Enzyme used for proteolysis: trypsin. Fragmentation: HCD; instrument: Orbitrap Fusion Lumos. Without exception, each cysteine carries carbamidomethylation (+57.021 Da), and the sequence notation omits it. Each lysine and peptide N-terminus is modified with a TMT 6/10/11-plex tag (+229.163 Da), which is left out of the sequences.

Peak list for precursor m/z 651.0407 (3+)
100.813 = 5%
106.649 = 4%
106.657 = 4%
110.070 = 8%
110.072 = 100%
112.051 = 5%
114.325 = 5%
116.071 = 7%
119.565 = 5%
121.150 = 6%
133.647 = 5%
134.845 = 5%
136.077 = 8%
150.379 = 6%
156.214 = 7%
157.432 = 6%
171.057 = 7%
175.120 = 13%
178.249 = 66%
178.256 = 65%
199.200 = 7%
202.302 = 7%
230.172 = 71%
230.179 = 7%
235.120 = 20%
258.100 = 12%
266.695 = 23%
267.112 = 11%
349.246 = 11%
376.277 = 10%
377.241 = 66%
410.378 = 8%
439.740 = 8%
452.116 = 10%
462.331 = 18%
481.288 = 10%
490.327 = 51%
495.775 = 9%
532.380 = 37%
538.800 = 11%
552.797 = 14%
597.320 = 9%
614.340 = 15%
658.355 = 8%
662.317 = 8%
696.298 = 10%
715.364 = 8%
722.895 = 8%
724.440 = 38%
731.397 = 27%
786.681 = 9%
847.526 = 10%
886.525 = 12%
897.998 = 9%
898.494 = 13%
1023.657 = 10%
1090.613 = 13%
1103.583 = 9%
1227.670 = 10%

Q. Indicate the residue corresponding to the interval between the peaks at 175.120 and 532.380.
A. For a gap of 357.260, the match is lysine (K) with a TMT 6/10/11-plex tag, with residue mass 357.258.

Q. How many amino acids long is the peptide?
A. 12 residues long.

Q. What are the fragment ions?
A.
175.120: y1 +R
532.380: y2 +K
266.695: y2++
847.526: y5 +ISD
481.288: y6++ +N
1090.613: y7 +E
1227.670: y8 +H
614.340: y8++
731.397: y10++ +PH
377.241: b1 +F
490.327: b2 +I
724.440: b4 +PH
495.775: b6++ +HE
552.797: b7++ +N
349.246: a1
462.331: a2
235.120: internal PH
267.112: internal HE
110.072: Imm-H
230.172: intact tag

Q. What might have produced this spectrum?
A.
  FIPHHENISDKR | 0.99